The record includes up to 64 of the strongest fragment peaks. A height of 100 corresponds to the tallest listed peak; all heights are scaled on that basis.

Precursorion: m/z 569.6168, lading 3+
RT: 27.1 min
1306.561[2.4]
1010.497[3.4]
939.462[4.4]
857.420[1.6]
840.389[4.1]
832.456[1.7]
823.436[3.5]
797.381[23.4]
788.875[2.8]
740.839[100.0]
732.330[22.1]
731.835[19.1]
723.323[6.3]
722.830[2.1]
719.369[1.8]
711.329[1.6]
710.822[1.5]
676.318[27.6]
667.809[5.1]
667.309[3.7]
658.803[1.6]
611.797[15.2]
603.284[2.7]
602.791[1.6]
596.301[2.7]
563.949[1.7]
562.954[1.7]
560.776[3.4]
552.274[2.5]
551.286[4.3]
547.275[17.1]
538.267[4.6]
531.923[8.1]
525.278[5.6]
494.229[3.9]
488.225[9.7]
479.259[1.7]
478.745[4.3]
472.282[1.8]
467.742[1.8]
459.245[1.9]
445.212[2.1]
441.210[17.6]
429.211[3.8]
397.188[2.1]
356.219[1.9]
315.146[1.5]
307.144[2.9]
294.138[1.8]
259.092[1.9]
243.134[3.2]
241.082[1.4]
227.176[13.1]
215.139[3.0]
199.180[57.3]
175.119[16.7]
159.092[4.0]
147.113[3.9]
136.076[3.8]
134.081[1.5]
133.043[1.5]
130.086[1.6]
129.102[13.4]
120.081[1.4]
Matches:
  LIEEEHVC[Carbamidomethyl]SAAHRR 99%
Modified residues: carbamidomethylation on C8 | Monoisotopic mass: 1705.8318 Da | Matched intensity: 75% | Observed mass: 1705.829 Da | Peptide ends: one end was not made by the enzyme
Assigned peaks: immonium C(cam) 133.04, y1 175.12, a2 199.18, int IE-CO 215.14, b2 227.18, int EE-H2O 241.08, int IE 243.13, int EE 259.09, b3 356.22, y7^2 429.21, y8^2 478.75, y12^3 494.23, y13^3 531.92, y9-H2O^2 538.27, y9^2 547.28, y10-H2O^2 602.79, y10-NH3^2 603.28, y10^2 611.80, y11-H2O^2 667.31, y11-NH3^2 667.81, y11^2 676.32, y12-H2O^2 731.84, y12-NH3^2 732.33, y12^2 740.84, y13-NH3^2 788.88, y13^2 797.38, y7-NH3 840.39, y7 857.42, y8-NH3 939.46

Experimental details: The biological source of the sample is Dicentrarchus labrax. Conditions of this sample: material: blood serum. The enzyme used for digestion was trypsin. The instrument used was Orbitrap Exploris 480.